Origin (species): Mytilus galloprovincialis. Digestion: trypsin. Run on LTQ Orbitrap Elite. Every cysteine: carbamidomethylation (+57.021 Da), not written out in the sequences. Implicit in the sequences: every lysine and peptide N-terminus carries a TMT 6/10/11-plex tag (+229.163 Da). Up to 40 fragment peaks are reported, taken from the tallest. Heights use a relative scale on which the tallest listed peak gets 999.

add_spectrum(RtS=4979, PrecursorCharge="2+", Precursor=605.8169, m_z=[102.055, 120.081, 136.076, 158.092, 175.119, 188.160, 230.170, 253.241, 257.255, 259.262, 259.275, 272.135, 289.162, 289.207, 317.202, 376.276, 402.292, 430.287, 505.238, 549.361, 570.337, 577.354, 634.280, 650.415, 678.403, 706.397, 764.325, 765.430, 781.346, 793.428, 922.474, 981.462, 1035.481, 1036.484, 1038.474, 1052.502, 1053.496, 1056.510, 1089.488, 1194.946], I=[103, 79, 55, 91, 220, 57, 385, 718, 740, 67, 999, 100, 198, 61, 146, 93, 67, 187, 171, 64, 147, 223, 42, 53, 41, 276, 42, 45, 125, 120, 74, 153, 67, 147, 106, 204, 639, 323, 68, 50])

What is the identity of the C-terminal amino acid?
Arginine [R].

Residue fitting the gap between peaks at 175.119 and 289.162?
Peak-to-peak difference 114.043; matches asparagine (N), residue mass 114.043.

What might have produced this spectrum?
* SLFESENR (prob. 99%)

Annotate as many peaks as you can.
230.170 (tag ion) | 706.397 (b4) | 577.354 (b3) | 175.119 (y1) | 289.162 (y2) | 430.287 (b2) | 505.238 (y4) | 317.202 (b1) | 781.346 (y6) | 793.428 (b5) | 102.055 (imm(E)) | 272.135 (y2-NH3) | 158.092 (y1-NH3) | 120.081 (imm(F)) | 922.474 (b6) | 402.292 (a2) | 549.361 (a3) | 289.207 (a1) | 765.430 (a5) | 634.280 (y5) | 764.325 (y6-NH3) | 678.403 (a4)

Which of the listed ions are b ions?
b1, b2, b3, b4, b5 and b6.

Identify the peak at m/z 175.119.
The peak at m/z 175.119 is assigned to y1, which represents the last residue (R), charge 1+.